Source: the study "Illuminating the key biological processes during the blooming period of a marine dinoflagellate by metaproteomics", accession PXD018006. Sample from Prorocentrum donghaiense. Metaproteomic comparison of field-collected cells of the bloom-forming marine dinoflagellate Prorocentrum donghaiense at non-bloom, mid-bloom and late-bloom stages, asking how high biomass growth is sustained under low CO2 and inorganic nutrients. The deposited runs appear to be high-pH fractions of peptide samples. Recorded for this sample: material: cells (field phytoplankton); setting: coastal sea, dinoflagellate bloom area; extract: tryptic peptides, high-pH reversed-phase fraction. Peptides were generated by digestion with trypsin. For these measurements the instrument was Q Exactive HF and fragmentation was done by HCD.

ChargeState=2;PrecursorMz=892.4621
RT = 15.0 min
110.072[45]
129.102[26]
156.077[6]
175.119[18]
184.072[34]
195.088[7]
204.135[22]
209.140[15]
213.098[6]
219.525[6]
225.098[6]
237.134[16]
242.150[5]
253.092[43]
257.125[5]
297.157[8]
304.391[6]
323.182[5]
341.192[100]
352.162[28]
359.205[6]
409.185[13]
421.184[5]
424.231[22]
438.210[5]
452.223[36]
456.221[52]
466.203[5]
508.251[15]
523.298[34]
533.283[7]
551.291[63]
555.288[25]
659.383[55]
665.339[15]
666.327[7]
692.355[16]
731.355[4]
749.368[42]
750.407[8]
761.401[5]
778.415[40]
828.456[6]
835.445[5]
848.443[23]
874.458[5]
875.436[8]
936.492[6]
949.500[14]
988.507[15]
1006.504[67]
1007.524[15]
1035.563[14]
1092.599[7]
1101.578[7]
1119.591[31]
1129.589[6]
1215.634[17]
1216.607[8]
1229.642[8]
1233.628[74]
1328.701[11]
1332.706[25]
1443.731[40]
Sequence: AKDHVNLGTVGHVDHGK
Probability: 99%
Mods: none
Calculated monoisotopic mass: 1782.9125 Da
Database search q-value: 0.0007
Measured neutral mass: 1782.910 Da
Fragment matches: y2+ 204.135 | y3+ 341.192 | y4+ 456.221 | y5+ 555.288 | y6+ 692.355 | y7+ 749.368 | y8+ 848.443 | y9+ 949.500 | y10+ 1006.504 | y11+ 1119.591 | y12+ 1233.628 | y13+ 1332.706 | b4+ 452.223 | b5+ 551.291 | b6+ 665.339 | b7+ 778.415 | b8+ 835.445 | b9+ 936.492 | b10+ 1035.563 | b11+ 1092.599 | b12+ 1229.642 | b13+ 1328.701 | b14+ 1443.731 | y1-H2O+ 129.102 | y3-H2O+ 323.182 | y4-H2O+ 438.210 | y7-H2O+ 731.355 | y10-H2O+ 988.507 | y11-H2O+ 1101.578 | y12-H2O+ 1215.634 | y12-NH3+ 1216.607 | b3-H2O+ 297.157 | b5-H2O+ 533.283 | b7-NH3+ 761.401 | a4+ 424.231 | a5+ 523.298 | int. GH 195.088 | int. HV-CO 209.140 | int. DH-CO 225.098 | int. HV 237.134 | int. DH 253.092 | int. DHV 352.162 | int. GHVD 409.185 | int. DHVN 466.203 | immonium H 110.072